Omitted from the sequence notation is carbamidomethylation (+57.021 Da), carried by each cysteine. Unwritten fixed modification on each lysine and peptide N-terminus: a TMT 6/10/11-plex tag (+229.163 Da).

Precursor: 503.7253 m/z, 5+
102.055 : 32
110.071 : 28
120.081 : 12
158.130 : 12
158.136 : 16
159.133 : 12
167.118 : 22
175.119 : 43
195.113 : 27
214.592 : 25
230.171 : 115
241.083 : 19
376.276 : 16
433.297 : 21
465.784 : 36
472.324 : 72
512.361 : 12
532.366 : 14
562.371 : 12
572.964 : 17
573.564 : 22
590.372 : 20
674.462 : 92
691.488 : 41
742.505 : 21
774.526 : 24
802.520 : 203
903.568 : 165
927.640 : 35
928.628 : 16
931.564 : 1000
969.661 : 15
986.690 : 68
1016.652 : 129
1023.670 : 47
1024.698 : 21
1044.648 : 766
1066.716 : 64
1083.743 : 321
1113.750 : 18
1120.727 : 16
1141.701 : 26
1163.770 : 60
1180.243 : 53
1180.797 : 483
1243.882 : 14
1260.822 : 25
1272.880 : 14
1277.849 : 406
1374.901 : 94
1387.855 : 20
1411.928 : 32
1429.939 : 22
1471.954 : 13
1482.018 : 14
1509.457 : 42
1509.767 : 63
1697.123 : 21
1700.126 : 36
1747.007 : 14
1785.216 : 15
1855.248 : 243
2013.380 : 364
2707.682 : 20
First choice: KGKPSSDTVPKPK, 0.90
Mods: only the fixed ones; Chemical formula: C100[13C]20H205N22[15N]5O29; Calculated monoisotopic mass: 2513.5919 Da; Precursor mass error: -0.7 ppm; From protein: DNA topoisomerase 2-beta (TOP2B, Q02880); Protein positions: 1496-1508; Order not shown by the fragments: K1-D7, T8-V9, P10-P12
Peak annotations: 376.276 -> y(1) +K | 927.640 -> y(4) +PKP | 1387.855 -> b(7) | 230.171 -> tag ion

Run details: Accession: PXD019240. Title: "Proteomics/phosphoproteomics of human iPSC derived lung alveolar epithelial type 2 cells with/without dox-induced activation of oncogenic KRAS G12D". Species sampled: Homo sapiens. The sample: strain: iPSC line with NKX2-1 GFP and SFTPC tdTomato reporters; material: iPSC-derived alveolar epithelial type 2 cells; genotype: doxycycline-inducible KRAS G12D in AAVS1; extract: whole proteome; tmt mix: doxycycline vs vehicle. The proteins had been digested by trypsin. Data acquired on Q Exactive HF-X. Multiply charged fragments may be listed at their singly charged m/z, since the data were charge-deconvoluted.